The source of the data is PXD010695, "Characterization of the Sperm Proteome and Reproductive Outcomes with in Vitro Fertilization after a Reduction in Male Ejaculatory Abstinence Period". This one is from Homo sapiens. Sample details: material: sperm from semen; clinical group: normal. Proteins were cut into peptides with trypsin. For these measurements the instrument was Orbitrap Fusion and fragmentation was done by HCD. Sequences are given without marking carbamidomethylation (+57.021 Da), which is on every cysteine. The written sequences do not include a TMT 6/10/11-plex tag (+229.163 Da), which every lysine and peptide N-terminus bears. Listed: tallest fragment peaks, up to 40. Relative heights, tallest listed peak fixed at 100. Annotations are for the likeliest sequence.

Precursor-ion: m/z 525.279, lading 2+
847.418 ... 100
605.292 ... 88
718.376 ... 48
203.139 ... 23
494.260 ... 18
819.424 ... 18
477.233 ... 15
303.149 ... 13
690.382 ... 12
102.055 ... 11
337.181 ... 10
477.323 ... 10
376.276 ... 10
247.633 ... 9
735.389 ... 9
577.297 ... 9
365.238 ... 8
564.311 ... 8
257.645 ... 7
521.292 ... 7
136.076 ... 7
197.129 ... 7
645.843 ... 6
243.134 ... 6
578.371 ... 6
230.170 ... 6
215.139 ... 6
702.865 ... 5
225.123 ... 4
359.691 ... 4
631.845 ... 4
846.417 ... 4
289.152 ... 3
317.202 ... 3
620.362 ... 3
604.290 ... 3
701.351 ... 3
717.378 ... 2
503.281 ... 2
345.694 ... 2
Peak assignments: imm E = 102.055, y2 = 203.139, int LE-CO = 215.139, int LE-H2O = 225.123, tag ion = 230.170, int LE = 243.134, b1 = 317.202, b2 = 477.233, a3 = 577.297, b3 = 605.292, a4 = 690.382, b4-NH3 = 701.351, b4 = 718.376, a5 = 819.424, b5 = 847.418
Top candidate: SCQLELA (probable)
Molecular formula: C41[13C]4H77N10[15N]O15S
Share of listed intensity explained: 68%
Neutral mass: 1048.543 Da
Order not shown by the fragments: L6-A7